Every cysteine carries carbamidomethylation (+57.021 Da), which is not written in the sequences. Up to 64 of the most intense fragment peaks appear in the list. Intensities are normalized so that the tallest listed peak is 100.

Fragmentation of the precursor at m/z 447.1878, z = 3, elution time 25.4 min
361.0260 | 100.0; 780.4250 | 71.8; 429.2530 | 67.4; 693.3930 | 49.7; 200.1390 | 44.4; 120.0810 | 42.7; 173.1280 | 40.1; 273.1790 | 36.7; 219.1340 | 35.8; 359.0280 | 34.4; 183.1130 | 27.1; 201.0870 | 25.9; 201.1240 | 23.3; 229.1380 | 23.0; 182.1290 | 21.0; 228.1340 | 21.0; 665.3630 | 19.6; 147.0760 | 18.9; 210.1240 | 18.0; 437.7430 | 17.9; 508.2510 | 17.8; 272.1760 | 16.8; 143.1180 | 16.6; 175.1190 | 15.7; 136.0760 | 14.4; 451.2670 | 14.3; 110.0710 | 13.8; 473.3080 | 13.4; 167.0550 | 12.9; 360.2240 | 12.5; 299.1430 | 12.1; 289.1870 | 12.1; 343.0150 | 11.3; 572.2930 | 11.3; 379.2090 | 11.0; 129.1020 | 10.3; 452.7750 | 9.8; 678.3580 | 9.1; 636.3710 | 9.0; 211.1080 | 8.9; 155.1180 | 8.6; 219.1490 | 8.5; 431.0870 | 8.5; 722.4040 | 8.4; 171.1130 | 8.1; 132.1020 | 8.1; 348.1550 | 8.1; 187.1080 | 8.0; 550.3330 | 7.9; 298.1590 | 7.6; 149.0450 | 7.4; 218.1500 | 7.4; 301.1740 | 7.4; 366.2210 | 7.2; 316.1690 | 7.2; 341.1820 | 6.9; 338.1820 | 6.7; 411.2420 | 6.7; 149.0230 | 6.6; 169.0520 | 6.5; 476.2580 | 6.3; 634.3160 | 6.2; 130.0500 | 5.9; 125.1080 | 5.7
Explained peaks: {"175.1190": "y1", "110.0710": "immonium H", "572.2930": "y4"}
What it could be:
  DDHPGMDPNWR (60%)
  anything else (40%)
Likely co-fragmented peptide: LSGYLAAAK, 2+, precursor 447.26. Ions: b2 201.1240, y2 218.1500, y3 289.1870, y4 360.2240, y5 473.3080, y6 636.3710, y7 693.3930, y8 780.4250

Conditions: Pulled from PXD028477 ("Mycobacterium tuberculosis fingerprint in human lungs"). Species in the dataset: Homo sapiens and Mycobacterium tuberculosis H37Rv. For digestion, trypsin was used. Spectra from Q Exactive HF-X.